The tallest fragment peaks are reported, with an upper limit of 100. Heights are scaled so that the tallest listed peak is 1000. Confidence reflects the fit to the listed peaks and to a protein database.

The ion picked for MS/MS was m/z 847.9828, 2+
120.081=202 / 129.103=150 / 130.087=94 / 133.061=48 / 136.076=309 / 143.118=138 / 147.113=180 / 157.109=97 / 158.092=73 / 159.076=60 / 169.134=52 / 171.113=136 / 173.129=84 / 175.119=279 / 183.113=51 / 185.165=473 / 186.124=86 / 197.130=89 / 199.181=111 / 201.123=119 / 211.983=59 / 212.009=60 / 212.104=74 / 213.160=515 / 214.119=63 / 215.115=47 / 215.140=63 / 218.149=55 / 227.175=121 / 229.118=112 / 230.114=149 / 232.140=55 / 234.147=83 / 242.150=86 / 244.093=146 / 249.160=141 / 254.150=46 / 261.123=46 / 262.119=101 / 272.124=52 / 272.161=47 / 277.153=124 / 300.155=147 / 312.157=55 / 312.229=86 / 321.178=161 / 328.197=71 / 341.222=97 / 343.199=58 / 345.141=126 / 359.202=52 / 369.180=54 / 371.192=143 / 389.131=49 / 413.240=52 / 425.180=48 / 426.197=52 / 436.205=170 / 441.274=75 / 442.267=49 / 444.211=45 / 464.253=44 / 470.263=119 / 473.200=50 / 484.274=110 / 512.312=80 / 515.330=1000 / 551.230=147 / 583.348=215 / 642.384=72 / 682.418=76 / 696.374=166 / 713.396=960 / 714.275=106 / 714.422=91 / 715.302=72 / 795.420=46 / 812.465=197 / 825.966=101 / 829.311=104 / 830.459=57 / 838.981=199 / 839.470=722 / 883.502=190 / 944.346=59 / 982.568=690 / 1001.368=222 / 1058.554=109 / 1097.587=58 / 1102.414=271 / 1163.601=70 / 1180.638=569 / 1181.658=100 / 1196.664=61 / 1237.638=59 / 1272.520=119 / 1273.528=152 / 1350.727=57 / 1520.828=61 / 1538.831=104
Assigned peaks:
ion	m/z
internal-GL-28	143.12
y1-18	157.11
y1-17	158.09
internal-TG	159.08
internal-VP-28	169.13
internal-GL	171.11
y1	175.12
internal-IV-28	185.17
internal-VP	197.13
internal-LL-28	199.18
internal-TGA-18	212.10
internal-IV	213.16
y2-17	215.12
internal-LL	227.18
internal-TGA	230.11
y2	232.14
internal-GAI	242.15
internal-PVG	254.15
internal-VGD	272.12
internal-DVP	312.16
y3-17	328.20
internal-TGAI	343.20
internal-PVGDG	426.20
y4-17	441.27
y5	515.33
b7-17	696.37
b7	713.40
b8	812.47
precursor-18^2+	838.98
precursor-17^2+	839.47
y9	883.50
y10	982.57
y11	1097.59
b12-17	1163.60
b12	1180.64
y12	1196.66
b13	1237.64
b14	1350.73
b16	1520.83
y16	1538.83
Match: RTGAIVDVPVGDGLLGR
Estimated confidence: confident
Other possibilities: none in contention
Theoretical neutral mass: 1693.9475 Da
Share of listed intensity explained: 57%
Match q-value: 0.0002
Protein: ATP synthase subunit alpha, mitochondrial (atp-1, Q9XXK1)
Organism: Caenorhabditis elegans
Precursor neutral mass: 1693.951 Da

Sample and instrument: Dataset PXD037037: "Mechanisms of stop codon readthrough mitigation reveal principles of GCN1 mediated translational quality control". The study covers Caenorhabditis elegans and Homo sapiens. Enzymatic digestion was performed using trypsin. Which instrument and fragmentation? Q Exactive HF and HCD.